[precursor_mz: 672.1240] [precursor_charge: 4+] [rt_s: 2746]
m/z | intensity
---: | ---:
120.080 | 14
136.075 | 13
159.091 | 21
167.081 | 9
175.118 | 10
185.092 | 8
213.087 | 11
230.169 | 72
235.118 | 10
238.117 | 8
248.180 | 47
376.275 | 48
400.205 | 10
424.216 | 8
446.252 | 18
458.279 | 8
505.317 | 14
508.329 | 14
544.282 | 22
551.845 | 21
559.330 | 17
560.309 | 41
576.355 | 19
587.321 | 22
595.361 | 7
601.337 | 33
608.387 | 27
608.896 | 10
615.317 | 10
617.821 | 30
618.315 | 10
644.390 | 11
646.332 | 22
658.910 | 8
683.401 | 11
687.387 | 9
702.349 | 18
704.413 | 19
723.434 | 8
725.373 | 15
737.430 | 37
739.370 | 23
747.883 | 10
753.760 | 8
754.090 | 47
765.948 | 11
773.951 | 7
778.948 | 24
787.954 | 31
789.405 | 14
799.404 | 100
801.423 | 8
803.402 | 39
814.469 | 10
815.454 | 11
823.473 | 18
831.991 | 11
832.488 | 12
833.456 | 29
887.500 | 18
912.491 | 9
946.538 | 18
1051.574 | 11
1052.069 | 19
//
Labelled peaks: y1 +R (175.12), y5 (544.28), y6 +A (615.32), y7 +S (702.35), y8 +P (799.40), y8^2+ (400.21), y9 +L (912.49), b3 +[TMT6plex]-TLD (559.33), b5^2+ +K[TMT6plex]V (508.33), b6^2+ +S (551.85), b7^2+ +L (608.39), b9^2+ +EE (737.43), b10^2+ +T (787.95), b11^2+ +A (823.47), b12^2+ +Q (887.50), b10-H2O^2+ (778.95), b11-H2O^2+ (814.47), tag ion (230.17)
Peptide matches:
- [TMT6plex]-TLDK[TMT6plex]VSLEETAQLPSAPQGSR	confident, 99%
Chemical formula: C110[13C]8H199N29[15N]2O39 | Calculated monoisotopic mass: 2684.4751 Da | Mass error: -3.0 ppm | Bond coverage: 13 of 20 | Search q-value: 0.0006 | Organism: Homo sapiens | Order taken from the database: T1-D3, K4-V5, P17-S20

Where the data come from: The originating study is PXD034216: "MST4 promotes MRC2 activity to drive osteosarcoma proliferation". The sample originates from Homo sapiens. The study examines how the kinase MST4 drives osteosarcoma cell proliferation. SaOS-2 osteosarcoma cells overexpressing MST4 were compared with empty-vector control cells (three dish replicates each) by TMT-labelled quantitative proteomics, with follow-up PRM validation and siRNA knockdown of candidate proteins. The digestion used trypsin. Data were collected with HCD fragmentation on Orbitrap Fusion.